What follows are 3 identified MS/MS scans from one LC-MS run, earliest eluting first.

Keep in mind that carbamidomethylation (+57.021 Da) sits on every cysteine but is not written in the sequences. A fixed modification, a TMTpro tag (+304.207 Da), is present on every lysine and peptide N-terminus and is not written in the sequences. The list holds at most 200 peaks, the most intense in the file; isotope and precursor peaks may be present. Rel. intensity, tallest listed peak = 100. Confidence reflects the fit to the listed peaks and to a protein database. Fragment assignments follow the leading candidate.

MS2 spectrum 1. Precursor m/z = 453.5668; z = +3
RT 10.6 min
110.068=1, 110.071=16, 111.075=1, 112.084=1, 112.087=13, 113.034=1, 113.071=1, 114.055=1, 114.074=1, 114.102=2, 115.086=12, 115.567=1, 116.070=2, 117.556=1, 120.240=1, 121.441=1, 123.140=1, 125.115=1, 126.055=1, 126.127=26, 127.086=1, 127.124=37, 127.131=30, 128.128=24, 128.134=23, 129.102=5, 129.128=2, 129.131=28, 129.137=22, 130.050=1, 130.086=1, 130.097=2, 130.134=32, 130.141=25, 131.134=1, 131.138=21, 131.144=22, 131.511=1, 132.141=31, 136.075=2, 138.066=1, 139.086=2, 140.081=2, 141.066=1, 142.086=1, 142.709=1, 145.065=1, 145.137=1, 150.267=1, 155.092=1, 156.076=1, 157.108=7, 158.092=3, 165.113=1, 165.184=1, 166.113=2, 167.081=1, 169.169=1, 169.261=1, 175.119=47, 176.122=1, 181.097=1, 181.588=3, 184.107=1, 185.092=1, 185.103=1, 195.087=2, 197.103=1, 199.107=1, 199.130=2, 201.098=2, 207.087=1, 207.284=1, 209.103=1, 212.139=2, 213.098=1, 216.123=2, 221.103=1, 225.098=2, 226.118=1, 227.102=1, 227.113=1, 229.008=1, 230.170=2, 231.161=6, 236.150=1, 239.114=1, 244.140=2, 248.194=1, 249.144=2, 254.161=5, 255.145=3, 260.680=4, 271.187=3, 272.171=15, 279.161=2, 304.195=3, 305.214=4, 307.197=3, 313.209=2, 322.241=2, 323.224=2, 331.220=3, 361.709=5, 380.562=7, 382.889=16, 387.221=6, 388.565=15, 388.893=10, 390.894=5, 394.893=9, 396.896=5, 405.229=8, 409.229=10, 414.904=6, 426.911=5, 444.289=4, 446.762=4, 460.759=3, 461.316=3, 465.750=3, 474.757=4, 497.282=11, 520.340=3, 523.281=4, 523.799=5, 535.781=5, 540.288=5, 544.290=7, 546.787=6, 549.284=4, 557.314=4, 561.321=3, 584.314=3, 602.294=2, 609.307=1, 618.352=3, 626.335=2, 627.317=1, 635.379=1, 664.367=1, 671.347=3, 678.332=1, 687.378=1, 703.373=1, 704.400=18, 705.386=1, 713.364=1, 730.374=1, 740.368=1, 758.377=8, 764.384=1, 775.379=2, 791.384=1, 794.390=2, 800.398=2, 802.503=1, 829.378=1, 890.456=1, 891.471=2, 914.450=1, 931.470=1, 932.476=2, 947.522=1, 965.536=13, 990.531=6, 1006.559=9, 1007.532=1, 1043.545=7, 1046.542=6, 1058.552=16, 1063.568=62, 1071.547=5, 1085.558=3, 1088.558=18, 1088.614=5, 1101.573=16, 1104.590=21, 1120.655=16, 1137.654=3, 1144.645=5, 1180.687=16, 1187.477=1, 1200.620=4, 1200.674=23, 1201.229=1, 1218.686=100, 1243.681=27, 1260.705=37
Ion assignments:
m/z 175.12: y1+ +R
m/z 331.22: y2+ +R
m/z 166.11: y2++
m/z 557.31: y4+ +PE
m/z 279.16: y4++
m/z 461.32: b1+ +R
m/z 231.16: b1++
m/z 635.38: b3+ +SS
m/z 157.11: y1-H2O+
m/z 158.09: y1-NH3+
m/z 313.21: y2-H2O+
m/z 540.29: y4-NH3+
m/z 626.34: y5-H3PO4+
m/z 713.36: y6-H3PO4+
m/z 800.40: y7-H3PO4+
m/z 618.35: b3-NH3+
m/z 704.40: b4-H3PO4+
m/z 465.75: b6-H3PO4++
m/z 112.09: imm. R-NH3
m/z 305.21: cleaved tag
m/z 126.13: reporter
m/z 127.12: reporter
m/z 127.13: reporter
m/z 128.13: reporter
m/z 128.13: reporter
m/z 129.13: reporter
m/z 129.13: reporter
m/z 129.14: reporter
m/z 130.13: reporter
m/z 130.14: reporter
m/z 131.13: reporter
m/z 131.14: reporter
m/z 131.14: reporter
m/z 132.14: reporter
m/z 176.12: y1+ iso1
Best candidate: RSSS(+79.97)PERR
ID confidence: 85%
Order taken from the database: P5-E6

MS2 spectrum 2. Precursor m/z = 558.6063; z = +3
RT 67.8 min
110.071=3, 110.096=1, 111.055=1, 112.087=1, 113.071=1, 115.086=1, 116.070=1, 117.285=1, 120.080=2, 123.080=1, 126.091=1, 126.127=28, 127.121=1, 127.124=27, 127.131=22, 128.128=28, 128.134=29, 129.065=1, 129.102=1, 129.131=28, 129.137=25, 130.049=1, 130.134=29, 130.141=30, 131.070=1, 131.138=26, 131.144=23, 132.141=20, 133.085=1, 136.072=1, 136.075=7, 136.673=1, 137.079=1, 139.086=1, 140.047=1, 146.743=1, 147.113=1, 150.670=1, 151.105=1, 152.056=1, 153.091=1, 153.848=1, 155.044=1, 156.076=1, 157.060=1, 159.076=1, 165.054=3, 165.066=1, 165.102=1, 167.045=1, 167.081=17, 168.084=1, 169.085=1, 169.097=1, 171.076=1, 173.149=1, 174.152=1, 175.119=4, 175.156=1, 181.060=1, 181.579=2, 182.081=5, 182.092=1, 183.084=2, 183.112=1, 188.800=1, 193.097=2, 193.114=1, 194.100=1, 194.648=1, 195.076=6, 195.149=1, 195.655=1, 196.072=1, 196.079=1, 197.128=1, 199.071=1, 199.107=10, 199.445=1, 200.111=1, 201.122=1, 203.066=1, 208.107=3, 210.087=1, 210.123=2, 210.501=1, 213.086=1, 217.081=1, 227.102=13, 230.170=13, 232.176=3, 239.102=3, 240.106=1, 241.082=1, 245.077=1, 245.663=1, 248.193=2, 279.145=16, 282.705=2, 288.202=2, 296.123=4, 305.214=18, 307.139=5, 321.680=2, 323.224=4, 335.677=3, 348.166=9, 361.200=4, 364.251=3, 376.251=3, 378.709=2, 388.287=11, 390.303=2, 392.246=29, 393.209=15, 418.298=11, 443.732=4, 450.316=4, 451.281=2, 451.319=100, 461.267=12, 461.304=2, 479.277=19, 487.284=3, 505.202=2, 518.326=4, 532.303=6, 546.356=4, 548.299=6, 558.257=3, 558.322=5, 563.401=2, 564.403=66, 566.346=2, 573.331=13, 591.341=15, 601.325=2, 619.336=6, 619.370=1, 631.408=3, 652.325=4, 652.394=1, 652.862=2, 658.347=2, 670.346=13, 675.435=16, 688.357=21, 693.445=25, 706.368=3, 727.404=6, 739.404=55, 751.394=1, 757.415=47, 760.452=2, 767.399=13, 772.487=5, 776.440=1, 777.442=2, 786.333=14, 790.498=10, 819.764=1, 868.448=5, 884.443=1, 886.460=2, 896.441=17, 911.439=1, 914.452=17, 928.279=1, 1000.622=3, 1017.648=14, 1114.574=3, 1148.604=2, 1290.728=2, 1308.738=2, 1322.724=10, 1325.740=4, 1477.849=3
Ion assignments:
m/z 451.32: y1+ +K
m/z 564.40: y2+ +L
m/z 282.71: y2++
m/z 693.45: y3+ +E
m/z 790.50: y4+ +P
m/z 392.25: b1+ +S
m/z 479.28: b2+ +S
m/z 675.44: y3-H2O+
m/z 772.49: y4-H2O+
m/z 461.27: b2-H2O+
m/z 548.30: b3-H3PO4+
m/z 619.34: b4-H3PO4+
m/z 786.33: b5-H3PO4+
m/z 364.25: a1+
m/z 451.28: a2+
m/z 305.21: cleaved tag
m/z 126.13: reporter
m/z 127.12: reporter
m/z 127.12: reporter
m/z 127.13: reporter
m/z 128.13: reporter
m/z 128.13: reporter
m/z 129.13: reporter
m/z 129.14: reporter
m/z 130.13: reporter
m/z 130.14: reporter
m/z 131.14: reporter
m/z 131.14: reporter
m/z 132.14: reporter
Best candidate: SSS(+79.97)AS(+79.97)PELK
ID confidence: 95%
Order taken from the database: S3-S5

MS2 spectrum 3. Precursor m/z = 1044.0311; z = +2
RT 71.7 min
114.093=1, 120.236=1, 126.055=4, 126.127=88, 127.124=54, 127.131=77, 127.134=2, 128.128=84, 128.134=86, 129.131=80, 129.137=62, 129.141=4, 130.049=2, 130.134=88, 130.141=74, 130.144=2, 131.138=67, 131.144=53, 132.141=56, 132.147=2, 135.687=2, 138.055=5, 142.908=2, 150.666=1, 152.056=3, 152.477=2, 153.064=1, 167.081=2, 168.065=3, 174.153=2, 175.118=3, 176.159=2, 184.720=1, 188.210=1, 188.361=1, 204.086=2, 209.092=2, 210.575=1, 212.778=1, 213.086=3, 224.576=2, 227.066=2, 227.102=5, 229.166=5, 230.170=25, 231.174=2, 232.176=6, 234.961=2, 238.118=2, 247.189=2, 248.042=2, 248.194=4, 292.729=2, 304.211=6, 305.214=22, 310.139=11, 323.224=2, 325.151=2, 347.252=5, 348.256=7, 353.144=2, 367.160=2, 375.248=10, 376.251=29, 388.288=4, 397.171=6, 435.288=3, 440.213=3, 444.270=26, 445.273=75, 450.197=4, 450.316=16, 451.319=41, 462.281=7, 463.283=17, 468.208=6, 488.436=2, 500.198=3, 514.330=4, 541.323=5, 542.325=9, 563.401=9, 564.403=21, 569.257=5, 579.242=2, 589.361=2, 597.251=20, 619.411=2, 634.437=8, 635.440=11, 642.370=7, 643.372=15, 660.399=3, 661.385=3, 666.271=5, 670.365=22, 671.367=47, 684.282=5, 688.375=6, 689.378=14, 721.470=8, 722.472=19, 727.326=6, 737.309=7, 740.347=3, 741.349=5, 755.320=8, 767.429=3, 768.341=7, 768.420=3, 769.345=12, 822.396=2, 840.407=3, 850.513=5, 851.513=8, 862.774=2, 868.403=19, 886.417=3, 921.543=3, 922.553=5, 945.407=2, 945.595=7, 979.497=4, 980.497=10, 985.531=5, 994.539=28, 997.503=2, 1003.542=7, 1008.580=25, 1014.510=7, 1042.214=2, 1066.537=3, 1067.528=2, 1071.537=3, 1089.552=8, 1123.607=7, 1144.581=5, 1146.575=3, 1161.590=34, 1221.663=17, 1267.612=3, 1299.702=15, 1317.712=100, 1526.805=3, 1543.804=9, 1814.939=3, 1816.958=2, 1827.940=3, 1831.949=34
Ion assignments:
m/z 451.32: y1+ +K
m/z 564.40: y2+ +L
m/z 635.44: y3+ +A
m/z 722.47: y4+ +S
m/z 851.51: y5+ +E
m/z 922.55: y6+ +A
m/z 1221.66: y9+ +PDS
m/z 376.25: b1+ +A
m/z 769.35: b4+ +S(+79.97)PE
m/z 1526.81: y12-H2O+
m/z 445.27: b2-H3PO4+
m/z 542.33: b3-H3PO4+
m/z 671.37: b4-H3PO4+
m/z 768.42: b5-H3PO4+
m/z 980.50: b7-H3PO4+
m/z 1067.53: b8-H3PO4+
m/z 1267.61: b10-H3PO4+
m/z 348.26: a1+
m/z 741.35: a4+
m/z 310.14: int(PPD)
m/z 397.17: int(PPDS)
m/z 468.21: int(PPDSA)
m/z 500.20: int(PDSAE)
m/z 597.25: int(PPDSAE)
m/z 305.21: cleaved tag
m/z 126.13: reporter
m/z 127.12: reporter
m/z 127.13: reporter
m/z 127.13: reporter
m/z 128.13: reporter
m/z 128.13: reporter
m/z 129.13: reporter
m/z 129.14: reporter
m/z 129.14: reporter
m/z 130.13: reporter
m/z 130.14: reporter
m/z 130.14: reporter
m/z 131.14: reporter
m/z 131.14: reporter
m/z 132.14: reporter
m/z 132.15: reporter
Best candidate: AS(+79.97)PEPPDSAESALK
ID confidence: 98%
Order taken from the database: S2-E4, P6-S8

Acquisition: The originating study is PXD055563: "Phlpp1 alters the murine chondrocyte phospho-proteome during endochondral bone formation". The sample was obtained from Mus musculus. Experimental condition: material: chondrocytes; extract: phosphopeptide enriched (Fe-NTA); fraction: 11. Cleavage enzyme: trypsin. Data acquired on Orbitrap Fusion Lumos.